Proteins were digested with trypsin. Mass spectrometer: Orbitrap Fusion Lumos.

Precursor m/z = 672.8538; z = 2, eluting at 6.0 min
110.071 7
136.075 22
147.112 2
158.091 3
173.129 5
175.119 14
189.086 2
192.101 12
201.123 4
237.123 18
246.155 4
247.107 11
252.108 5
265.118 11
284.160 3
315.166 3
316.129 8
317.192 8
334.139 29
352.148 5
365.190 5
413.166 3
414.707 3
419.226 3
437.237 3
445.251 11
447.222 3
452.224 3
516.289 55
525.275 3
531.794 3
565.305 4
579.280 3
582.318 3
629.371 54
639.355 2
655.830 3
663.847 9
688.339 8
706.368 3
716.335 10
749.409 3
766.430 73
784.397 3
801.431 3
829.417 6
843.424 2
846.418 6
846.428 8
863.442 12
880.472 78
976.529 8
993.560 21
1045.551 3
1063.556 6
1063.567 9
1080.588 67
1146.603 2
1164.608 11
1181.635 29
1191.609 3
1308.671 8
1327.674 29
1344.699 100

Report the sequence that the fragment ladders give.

For precursor m/z 672.8538 and charge 2+: neutral mass 1343.693 Da.

Here is the y series, read from the C-terminus and starting from water plus a proton (19.018):
y1 175.119: +156.101 = R
y2 246.155: +71.036 = A
y3 317.192: +71.037 = A
y4 445.251: +128.059 = Q
y5 516.289: +71.038 = A
y6 629.371: +113.082 = L/I
y7 766.430: +137.059 = H
y8 880.472: +114.042 = N
y9 993.560: +113.088 = L/I
y10 1080.588: +87.028 = S
y11 1181.635: +101.047 = T
Remainder from the last y ion to MH+: 163.07 = Y

Beginning at a proton (1.007), read the b ions from the N-terminus:
b2 265.118: +264.111 = tentatively T + Y, order unknown
b3 352.148: +87.030 = S
b5 579.280: +227.132 = tentatively A + R, or L/I + N, or Q + V, order unknown
b6 716.335: +137.055 = H
b7 829.417: +113.082 = L/I

Match: YTSLNHLAQAAR, calculated mass 1343.695 Da. The mass differences alone cannot distinguish L from I.

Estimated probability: 99%
Fragment assignments:
- Imm-H, 110.071
- Imm-Y, 136.075
- y1-NH3, 158.091
- internal SL-CO, 173.129
- y1, 175.119
- internal TS, 189.086
- internal SL, 201.123
- a2, 237.123
- y2, 246.155
- b2-H2O, 247.107
- internal NH, 252.108
- b2, 265.118
- internal SLN, 315.166
- y3, 317.192
- b3-H2O, 334.139
- b3, 352.148
- internal LNH, 365.190
- y4, 445.251
- b4-H2O, 447.222
- internal SLNH, 452.224
- y5, 516.289
- y10-H2O++, 531.794
- b5, 579.280
- y11-H2O++, 582.318
- y6, 629.371
- precursor-H2O++, 663.847
- a6, 688.339
- b6, 716.335
- y7-NH3, 749.409
- y7, 766.430
- b7, 829.417
- y8-NH3, 863.442
- y8, 880.472
- y9-NH3, 976.529
- y9, 993.560
- y10-NH3, 1063.567
- y10, 1080.588
- y11-NH3, 1164.608
- y11, 1181.635
- precursor, 1344.699